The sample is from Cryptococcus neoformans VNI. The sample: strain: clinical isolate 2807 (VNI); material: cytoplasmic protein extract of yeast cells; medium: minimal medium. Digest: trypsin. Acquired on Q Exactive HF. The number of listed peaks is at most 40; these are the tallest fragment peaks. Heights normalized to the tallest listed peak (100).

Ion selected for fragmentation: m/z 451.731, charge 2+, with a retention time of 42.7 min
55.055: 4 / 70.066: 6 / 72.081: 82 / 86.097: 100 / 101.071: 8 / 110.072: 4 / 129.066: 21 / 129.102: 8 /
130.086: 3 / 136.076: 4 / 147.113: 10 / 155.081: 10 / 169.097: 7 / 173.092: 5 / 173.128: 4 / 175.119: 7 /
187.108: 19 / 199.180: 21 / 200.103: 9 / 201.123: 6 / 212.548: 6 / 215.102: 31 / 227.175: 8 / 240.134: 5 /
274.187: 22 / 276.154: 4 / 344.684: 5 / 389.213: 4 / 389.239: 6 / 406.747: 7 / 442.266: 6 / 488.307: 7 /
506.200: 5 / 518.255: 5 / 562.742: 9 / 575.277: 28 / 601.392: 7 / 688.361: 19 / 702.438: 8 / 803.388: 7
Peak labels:
* 175.119 = y1 +R
* 274.187 = y2 +V
* 389.213 = y3 +D
* 518.255 = y4 +E
* 575.277 = y5 +G
* 688.361 = y6 +L
* 344.684 = y6(2+)
* 803.388 = y7 +D
* 215.102 = b2 +VD
* 187.108 = a2
* 72.081 = imm. V
* 86.097 = imm. L/I
Best hit: VDLGEDVR
Conf.: almost certain
Chemical formula: C37H63N11O15 | Monoisotopic mass: 901.4505 Da | Share of listed intensity explained: 61% | Bond coverage: 7 of 7 | Measured neutral mass: 901.447 Da | Stretches of unproven order: none
Looks chimeric with: AGATLVIEK (2+, m/z 451.27): b2 129.066, y1 147.113, b3 200.103, y2 276.154, y3 389.239, y4 488.307, y5 601.392, y6 702.438